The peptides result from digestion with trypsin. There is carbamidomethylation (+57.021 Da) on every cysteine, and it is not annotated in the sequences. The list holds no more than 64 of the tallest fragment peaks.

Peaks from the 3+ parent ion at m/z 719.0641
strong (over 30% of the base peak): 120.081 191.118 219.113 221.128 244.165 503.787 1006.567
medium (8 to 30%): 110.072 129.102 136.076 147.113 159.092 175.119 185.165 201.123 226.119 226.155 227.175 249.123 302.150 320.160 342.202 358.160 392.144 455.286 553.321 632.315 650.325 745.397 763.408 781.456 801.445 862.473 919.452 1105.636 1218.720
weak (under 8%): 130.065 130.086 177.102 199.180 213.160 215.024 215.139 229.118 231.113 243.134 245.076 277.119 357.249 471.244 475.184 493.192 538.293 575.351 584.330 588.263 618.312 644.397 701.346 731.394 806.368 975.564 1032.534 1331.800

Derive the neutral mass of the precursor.
Result 2154.170 Da; calc: (m/z − 1.00728) × 3.

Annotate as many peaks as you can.
immonium F	120.08
y9	1006.57
a2	191.12
y2	244.17
y9(2+)	503.79
b2	219.11
int FT-CO	221.13
int FT	249.12
y10	1105.64
b3	320.16
b3-H2O	302.15
int PQHSTV	650.33
y1-H2O	129.10
y11	1218.72
int DLL	342.20
y7	781.46
y1	147.11
int FED	392.14
int LV-CO	185.17
int LL	227.18
y10(2+)	553.32
immonium H	110.07
b8-H2O	919.45
int EDL	358.16
int DLLL	455.29
int TV	201.12
y2-H2O	226.16
int PQ	226.12
int DL	229.12
int EDLL	471.24
int TFED	493.19
y3	357.25
int FT-H2O	231.11
int FE	277.12
int LL-CO	199.18
y1-NH3	130.09
int LV	213.16
y6	644.40
b7-H2O	806.37
y12	1331.80
int ED	245.08
b9-H2O	1032.53

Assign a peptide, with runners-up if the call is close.
#1 AFTFEDLLLVPQHSTVLPK, confident, 99%

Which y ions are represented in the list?
y1, y2, y3, y6, y7, y9, y10, y11 and y12.

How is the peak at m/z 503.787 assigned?
It is y9(2+) at m/z 503.787: the last 9 residues (PQHSTVLPK), charge 2+.

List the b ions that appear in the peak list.
b2 and b3.